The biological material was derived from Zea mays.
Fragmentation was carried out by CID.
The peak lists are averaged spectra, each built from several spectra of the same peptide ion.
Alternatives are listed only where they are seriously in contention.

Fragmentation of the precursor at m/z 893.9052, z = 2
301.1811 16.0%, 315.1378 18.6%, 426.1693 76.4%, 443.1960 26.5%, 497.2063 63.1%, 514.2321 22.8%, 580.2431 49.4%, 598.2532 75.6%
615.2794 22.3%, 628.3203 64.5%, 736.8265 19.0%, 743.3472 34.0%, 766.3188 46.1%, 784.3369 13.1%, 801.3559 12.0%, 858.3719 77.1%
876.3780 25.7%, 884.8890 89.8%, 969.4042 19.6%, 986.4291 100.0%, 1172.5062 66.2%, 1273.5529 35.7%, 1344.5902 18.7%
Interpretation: QWQATWQDDPTEGPK, high, 99%
Modifications: none
Calculated mass: 1785.7958 Da
Share of listed intensity explained: 88%
Order not fixed by the main ion series: Q1-W2, P10-E12, G13-K15
Peaks accounted for: 301.1811: y3+ | 315.1378: b2+ | 426.1693: b3-NH3+ | 443.1960: b3+ | 497.2063: b4-NH3+ | 514.2321: b4+ | 598.2532: b5-NH3+ | 615.2794: b5+ | 628.3203: y6+ | 736.8265: y13++ | 743.3472: y7+ | 784.3369: b6-NH3+ | 801.3559: b6+ | 858.3719: y8+ | 884.8890: precursor-H2O++ | 969.4042: y9-NH3+ | 986.4291: y9+ | 1172.5062: y10+ | 1273.5529: y11+ | 1344.5902: y12+